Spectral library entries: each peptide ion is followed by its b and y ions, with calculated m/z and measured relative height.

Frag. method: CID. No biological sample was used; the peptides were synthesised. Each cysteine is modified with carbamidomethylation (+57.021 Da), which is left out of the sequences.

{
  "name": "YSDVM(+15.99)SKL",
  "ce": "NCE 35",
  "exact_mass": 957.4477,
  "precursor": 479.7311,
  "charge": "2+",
  "peakList": {"251.103": [360, "b2"], "260.197": [40, "y2"], "347.229": [150, "y3"], "354.683": [10, "y6++"], "366.130": [230, "b3"], "398.199": [10, "y7++"], "414.184": [300, "b7++"], "465.198": [100, "b4"], "494.264": [230, "y4"], "593.333": [180, "y5"], "612.233": [160, "b5"], "699.265": [80, "b6"], "708.360": [999, "y6"], "795.392": [360, "y7"], "827.360": [300, "b7"]}
}

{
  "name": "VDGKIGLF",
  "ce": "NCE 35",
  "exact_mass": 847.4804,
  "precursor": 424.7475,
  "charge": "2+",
  "peakList": {"166.086": [230, "y1"], "200.613": [10, "b4++"], "215.103": [380, "b2"], "279.170": [160, "y2"], "336.192": [20, "y3"], "342.208": [20, "b7++"], "400.219": [10, "b4"], "449.276": [60, "y4"], "513.303": [20, "b5"], "570.325": [10, "b6"], "577.371": [20, "y5"], "634.392": [999, "y6"], "683.409": [200, "b7"], "749.419": [390, "y7"]}
}

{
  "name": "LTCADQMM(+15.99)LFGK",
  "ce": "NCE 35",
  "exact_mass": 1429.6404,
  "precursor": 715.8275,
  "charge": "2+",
  "peakList": {"204.134": [30, "y2"], "215.139": [30, "b2"], "351.203": [200, "y3"], "375.170": [70, "b3"], "435.714": [20, "y7++"], "446.207": [60, "b4"], "464.287": [140, "y4"], "493.228": [20, "y8++"], "561.234": [200, "b5"], "608.762": [999, "y10++"], "611.322": [120, "y5"], "659.285": [250, "y11++"], "689.292": [70, "b6"], "742.363": [180, "y6"], "820.333": [110, "b7"], "870.421": [170, "y7"], "967.368": [60, "b8"], "985.448": [270, "y8"], "1056.485": [200, "y9"], "1080.452": [90, "b9"], "1216.516": [150, "y10"], "1227.521": [210, "b10"], "1284.542": [80, "b11"]}
}

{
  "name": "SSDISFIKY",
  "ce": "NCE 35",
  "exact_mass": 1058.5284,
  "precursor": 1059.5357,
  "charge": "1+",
  "peakList": {"310.176": [95, "y2"], "403.182": [155, "b4"], "423.260": [166, "y3"], "490.214": [83, "b5"], "570.329": [178, "y4"], "637.283": [975, "b6"], "657.361": [380, "y5"], "750.367": [999, "b7"], "770.445": [856, "y6"], "878.462": [404, "b8"], "885.472": [178, "y7"], "972.504": [12, "y8"]}
}

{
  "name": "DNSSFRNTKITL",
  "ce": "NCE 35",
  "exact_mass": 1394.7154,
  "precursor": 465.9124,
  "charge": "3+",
  "peakList": {"230.077": [278, "b2"], "233.150": [83, "y2"], "317.109": [55, "b3"], "345.213": [55, "y6++"], "423.264": [83, "y7++"], "474.329": [55, "y4"], "496.798": [194, "y8++"], "540.314": [555, "y9++"], "575.376": [416, "y5"], "582.294": [28, "b10++"], "583.830": [999, "y10++"], "632.818": [194, "b11++"], "689.419": [55, "y6"]}
}

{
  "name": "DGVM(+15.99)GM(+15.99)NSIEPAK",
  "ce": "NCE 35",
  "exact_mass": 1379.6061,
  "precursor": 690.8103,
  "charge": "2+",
  "peakList": {"218.150": [30, "y2"], "272.124": [70, "b3"], "315.203": [989, "y3"], "419.159": [150, "b4"], "444.245": [450, "y4"], "476.181": [20, "b5"], "481.734": [30, "y9++"], "555.252": [679, "y10++"], "557.329": [100, "y5"], "604.786": [240, "y11++"], "623.216": [60, "b6"], "633.297": [90, "y12++"], "644.361": [120, "y6"], "737.259": [70, "b7"], "758.404": [200, "y7"], "824.291": [40, "b8"], "905.440": [110, "y8"], "937.375": [230, "b9"], "962.461": [549, "y9"], "1066.418": [999, "b10"], "1109.497": [240, "y10"], "1234.508": [100, "b12"]}
}

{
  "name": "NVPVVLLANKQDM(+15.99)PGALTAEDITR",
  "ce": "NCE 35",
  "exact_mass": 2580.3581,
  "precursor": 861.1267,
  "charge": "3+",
  "peakList": {"276.167": [10, "y2"], "389.251": [20, "y3"], "410.240": [20, "b4"], "504.278": [30, "y4"], "509.308": [20, "b5"], "523.777": [20, "y10++"], "524.829": [20, "b10++"], "572.304": [290, "y11++"], "622.392": [80, "b6"], "633.320": [100, "y5"], "646.372": [40, "b12++"], "703.335": [30, "y13++"], "704.357": [160, "y6"], "719.890": [70, "b13++"], "735.476": [90, "b7"], "767.364": [60, "y14++"], "768.416": [70, "b14++"], "805.405": [260, "y7"], "806.513": [200, "b8"], "831.412": [80, "y15++"], "832.445": [250, "b16++"], "888.987": [210, "b17++"], "918.489": [190, "y8"], "920.556": [50, "b9"], "923.952": [240, "y17++"], "939.511": [40, "b18++"], "975.030": [30, "b19++"], "980.494": [120, "y18++"], "989.526": [40, "y9"], "1037.036": [80, "y19++"], "1039.551": [30, "b20++"], "1046.548": [50, "y10"], "1048.651": [50, "b10"], "1086.570": [110, "y20++"], "1097.065": [20, "b21++"], "1136.104": [60, "y21++"], "1143.600": [190, "y11"], "1153.607": [50, "b22++"], "1176.710": [70, "b11"], "1184.631": [999, "y22++"], "1204.130": [60, "b23++"], "1234.165": [20, "y23++"], "1290.636": [20, "y12"], "1291.737": [30, "b12"], "1438.772": [60, "b13"]}
}

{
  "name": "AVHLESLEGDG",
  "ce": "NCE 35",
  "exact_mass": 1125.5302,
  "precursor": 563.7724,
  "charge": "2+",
  "peakList": {"191.066": [30, "y2"], "248.088": [60, "y3"], "308.172": [10, "b3"], "377.130": [70, "y4"], "421.256": [10, "b4"], "440.232": [180, "b8++"], "468.743": [30, "b9++"], "490.214": [40, "y5"], "526.256": [999, "b10++"], "550.298": [90, "b5"], "577.246": [40, "y6"], "637.330": [40, "b6"], "706.289": [10, "y7"], "750.414": [150, "b7"], "879.457": [330, "b8"], "936.479": [100, "b9"]}
}

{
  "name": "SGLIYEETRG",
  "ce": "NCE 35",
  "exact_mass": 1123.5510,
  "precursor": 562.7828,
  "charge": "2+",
  "peakList": {"232.140": [30, "y2"], "258.145": [290, "b3"], "333.188": [60, "y3"], "371.229": [240, "b4"], "434.214": [30, "y7++"], "462.231": [130, "y4"], "490.756": [80, "y8++"], "519.267": [10, "y9++"], "525.267": [889, "b9++"], "534.292": [150, "b5"], "591.273": [300, "y5"], "663.335": [70, "b6"], "754.337": [999, "y6"], "792.377": [50, "b7"], "867.421": [260, "y7"], "893.425": [30, "b8"]}
}